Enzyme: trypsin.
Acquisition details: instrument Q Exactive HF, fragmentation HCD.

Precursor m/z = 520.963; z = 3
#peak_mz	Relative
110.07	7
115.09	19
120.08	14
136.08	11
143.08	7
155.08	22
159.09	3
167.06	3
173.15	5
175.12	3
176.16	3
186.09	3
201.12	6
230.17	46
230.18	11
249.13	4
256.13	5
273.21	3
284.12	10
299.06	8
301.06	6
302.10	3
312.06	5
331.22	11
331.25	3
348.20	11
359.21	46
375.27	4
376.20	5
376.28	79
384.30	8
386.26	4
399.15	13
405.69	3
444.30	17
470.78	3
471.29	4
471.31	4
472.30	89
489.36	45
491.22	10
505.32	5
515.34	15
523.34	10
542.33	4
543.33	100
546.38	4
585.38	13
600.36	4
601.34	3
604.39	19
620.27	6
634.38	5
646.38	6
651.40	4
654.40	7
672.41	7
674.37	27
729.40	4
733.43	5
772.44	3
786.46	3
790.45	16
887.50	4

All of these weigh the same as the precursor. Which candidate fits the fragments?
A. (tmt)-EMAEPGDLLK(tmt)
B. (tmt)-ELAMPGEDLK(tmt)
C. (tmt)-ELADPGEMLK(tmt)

B, that is, (tmt)-ELAMPGEDLK(tmt).

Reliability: 0.99
Fragment matches:
543.33: b3
472.30: b2
376.28: y1
359.21: b1
230.17: intact tag
489.36: y2
674.37: b4
155.08: internal-PG
604.39: y3
444.30: a2
790.45: y5
515.34: a3
399.15: internal-PGED
331.22: a1
284.12: internal-PGE
646.38: a4
733.43: y4
887.50: y6
302.10: internal-GED
772.44: y5-18